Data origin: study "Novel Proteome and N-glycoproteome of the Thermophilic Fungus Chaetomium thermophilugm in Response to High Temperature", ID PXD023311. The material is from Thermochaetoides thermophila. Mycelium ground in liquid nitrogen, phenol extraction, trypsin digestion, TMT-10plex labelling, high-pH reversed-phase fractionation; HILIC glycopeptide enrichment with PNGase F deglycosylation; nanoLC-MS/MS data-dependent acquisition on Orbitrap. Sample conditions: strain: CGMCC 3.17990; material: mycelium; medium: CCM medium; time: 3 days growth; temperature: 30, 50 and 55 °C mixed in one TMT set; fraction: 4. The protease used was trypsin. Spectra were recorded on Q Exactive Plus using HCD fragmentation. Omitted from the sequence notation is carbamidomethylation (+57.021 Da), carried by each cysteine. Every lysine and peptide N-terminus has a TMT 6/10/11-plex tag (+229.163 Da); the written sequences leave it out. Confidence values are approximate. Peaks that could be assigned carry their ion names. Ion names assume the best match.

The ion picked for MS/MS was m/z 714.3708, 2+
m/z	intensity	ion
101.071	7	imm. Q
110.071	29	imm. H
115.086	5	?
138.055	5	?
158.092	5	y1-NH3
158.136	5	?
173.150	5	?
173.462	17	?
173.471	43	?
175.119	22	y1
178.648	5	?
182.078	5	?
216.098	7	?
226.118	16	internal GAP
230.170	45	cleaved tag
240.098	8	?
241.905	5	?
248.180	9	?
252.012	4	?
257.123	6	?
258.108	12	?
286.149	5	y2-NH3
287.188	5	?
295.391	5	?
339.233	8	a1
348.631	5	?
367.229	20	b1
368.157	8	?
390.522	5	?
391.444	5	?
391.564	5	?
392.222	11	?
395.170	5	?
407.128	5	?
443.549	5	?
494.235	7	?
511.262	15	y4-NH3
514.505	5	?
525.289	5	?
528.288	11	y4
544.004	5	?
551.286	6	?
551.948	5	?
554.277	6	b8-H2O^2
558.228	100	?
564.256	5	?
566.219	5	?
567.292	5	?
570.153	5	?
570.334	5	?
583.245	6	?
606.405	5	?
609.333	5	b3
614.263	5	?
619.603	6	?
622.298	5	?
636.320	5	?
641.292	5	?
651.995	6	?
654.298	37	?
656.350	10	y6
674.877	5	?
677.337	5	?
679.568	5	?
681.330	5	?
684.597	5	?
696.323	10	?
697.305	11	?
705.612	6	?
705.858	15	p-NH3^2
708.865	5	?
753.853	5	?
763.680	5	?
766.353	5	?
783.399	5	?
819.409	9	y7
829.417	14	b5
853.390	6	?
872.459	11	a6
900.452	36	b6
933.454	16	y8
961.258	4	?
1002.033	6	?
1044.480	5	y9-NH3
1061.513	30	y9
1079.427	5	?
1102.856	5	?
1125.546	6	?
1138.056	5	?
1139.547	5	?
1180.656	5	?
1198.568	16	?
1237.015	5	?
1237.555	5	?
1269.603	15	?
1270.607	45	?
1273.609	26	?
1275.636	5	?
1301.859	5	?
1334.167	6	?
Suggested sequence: HQNYGAPQQR
Match probability: 99%
Modified residues: only the fixed ones | Calculated mass: 1426.7268 Da | Error: +0.1 ppm | Share of listed intensity explained: 33% | Bond coverage: 7 of 9 | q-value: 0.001 | From protein: ATP-dependent RNA helicase DHH1 (CTHT_0018310, G0S2S5) | Protein positions: 537-546